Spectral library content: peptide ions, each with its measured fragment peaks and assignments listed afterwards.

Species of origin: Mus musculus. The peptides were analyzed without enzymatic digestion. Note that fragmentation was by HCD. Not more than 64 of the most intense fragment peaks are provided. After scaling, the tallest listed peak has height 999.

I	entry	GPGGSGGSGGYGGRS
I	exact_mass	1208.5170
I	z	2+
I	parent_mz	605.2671
#Peak m/z	rel_int	Annotation
110.072	96
116.071	163
122.028	70
127.087	893	a2
129.103	324
130.050	120
136.062	182
145.061	752	int. GS
155.082	663	b2
156.077	139
172.108	88
177.033	70
179.049	164
194.093	66	b3-18
199.072	58
212.104	442	b3
224.104	80
229.130	55
241.130	132	a4
244.109	98
251.070	57
269.125	359	b4
274.104	161
281.125	210
308.092	153
310.152	84
311.136	82
319.173	87	y3
321.120	61
328.162	56	a5
338.147	364	b5-18
356.157	223	b5
374.168	242
376.195	272	y4
395.168	132	b6-18
413.179	82	b6
427.734	78
434.180	69
452.190	83	b7-18
484.313	69
521.212	60
539.223	91	b8-18
539.259	99	y5
552.746	81	b14^2
567.751	139	y14-18^2
576.757	600	y14^2
578.743	73
587.257	201
587.748	369
596.262	500	prec-18^2
596.282	118	y6
599.317	179
612.311	495
653.302	443	y7
740.334	323	y8
797.356	424	y9
837.460	79
854.377	999	y10
907.334	160
923.398	66	y11-18
941.409	554	y11
998.431	341	y12
1037.442	105	y13-18
1055.453	795	y13
Probability: 0.99